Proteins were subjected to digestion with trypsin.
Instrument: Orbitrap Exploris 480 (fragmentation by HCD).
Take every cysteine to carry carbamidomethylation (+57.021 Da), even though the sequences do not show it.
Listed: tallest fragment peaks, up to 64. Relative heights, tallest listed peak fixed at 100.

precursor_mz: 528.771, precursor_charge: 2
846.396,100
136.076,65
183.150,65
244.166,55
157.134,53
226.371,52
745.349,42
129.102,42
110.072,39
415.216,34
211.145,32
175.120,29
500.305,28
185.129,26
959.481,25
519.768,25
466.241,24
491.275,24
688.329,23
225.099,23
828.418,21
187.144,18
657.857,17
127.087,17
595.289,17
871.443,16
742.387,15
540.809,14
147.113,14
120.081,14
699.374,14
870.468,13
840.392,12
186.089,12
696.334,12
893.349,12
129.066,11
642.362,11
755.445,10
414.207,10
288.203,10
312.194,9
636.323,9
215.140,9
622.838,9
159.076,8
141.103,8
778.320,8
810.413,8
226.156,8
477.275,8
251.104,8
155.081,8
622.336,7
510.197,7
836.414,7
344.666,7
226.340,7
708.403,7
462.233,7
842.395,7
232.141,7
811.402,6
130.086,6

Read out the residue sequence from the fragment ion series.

The precursor ion (m/z 528.771, charge 2+) has a neutral mass of 1055.527 Da.

Beginning at water plus a proton (19.018), read the y ions from the C-terminus:
y1 175.120: +156.102 = R
y2 232.141: +57.021 = G
y4 462.233: +230.092 = a gap (could be E + T, or M + V, in either order)
y6 688.329: +226.096 = a gap (could be E + P, in either order)
y7 745.349: +57.020 = G
y8 846.396: +101.047 = T
y9 959.481: +113.085 = L/I
Delta (MH+ - last y): 97.05 = P

b ions: N-terminus first, starting mass one proton (1.007):
b2 211.145: +210.138 = a gap (could be L/I + P, in either order)
b3 312.194: +101.049 = T

Sequence with mass gaps: PLTG[gap 226.096][gap 230.092]GR. Leu and Ile weigh the same, so both are written L.

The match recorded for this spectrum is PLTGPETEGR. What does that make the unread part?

- PE: calculated 226.095, observed 226.096
- TE: calculated 230.090, observed 230.092
Peptide mass: 1055.525 Da (calculated).

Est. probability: 0.99
Annotated peaks: y1 at 175.120, a2 at 183.150, b2 at 211.145, y2 at 232.141, b3 at 312.194, y6^2 at 344.666, y4 at 462.233, prec-H2O^2 at 519.768, y6 at 688.329, y7 at 745.349, y8 at 846.396, y9 at 959.481